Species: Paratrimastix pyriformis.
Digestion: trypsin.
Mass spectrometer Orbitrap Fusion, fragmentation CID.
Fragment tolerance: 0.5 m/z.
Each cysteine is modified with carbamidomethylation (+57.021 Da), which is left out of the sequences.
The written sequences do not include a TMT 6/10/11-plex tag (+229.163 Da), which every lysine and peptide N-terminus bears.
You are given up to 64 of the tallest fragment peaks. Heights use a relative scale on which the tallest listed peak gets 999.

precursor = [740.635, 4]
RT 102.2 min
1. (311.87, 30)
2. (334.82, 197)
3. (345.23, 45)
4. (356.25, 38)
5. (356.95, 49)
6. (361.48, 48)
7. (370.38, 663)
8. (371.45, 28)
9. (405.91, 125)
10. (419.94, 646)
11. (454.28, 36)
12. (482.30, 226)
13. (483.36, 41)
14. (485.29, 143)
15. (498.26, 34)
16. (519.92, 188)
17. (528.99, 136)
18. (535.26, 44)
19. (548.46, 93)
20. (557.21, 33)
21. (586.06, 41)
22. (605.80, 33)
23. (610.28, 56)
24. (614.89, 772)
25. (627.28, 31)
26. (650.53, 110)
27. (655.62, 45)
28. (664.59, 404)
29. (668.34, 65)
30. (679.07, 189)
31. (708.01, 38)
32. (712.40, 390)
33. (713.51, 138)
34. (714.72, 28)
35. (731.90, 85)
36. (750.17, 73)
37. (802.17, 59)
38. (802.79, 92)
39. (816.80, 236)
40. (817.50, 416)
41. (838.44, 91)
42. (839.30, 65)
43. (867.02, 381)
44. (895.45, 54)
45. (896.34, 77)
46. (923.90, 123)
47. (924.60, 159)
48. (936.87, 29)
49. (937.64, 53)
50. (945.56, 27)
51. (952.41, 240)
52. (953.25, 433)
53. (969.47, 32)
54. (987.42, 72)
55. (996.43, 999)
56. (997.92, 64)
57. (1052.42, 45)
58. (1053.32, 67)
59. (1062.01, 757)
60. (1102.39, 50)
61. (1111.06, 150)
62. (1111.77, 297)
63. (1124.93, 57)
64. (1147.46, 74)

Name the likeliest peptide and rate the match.
DHWAVMSGDVFEEGTKPNQVVR
Conf.: 0.99

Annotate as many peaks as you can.
y16^2 (996.43); b9^2 (614.89); y17^2 (1062.01); b4^2 (370.38); b5^2 (419.94); y16^3 or b10^2 (664.59); y6 (712.40); y15^2 (952.41); y12^2 (816.80); b2 (482.30); b3^2 (334.82); y10^2 (679.07); y18^2 (1111.06); b6^2 (485.29); y6 M+1 (713.51); b7^2 (528.99); y14^2 (923.90); b12^2 (802.79); b5 (838.44); b3 (668.34); b14^2 (895.45); b1 (345.23); y3-NH3 (356.25); a2 (454.28); b6 (969.47)

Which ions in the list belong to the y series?
y6, y10, y12, y14, y15, y16, y17 and y18.

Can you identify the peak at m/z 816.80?
m/z 816.80: y12^2, the last 12 residues (FEEGTKPNQVVR), charge 2+.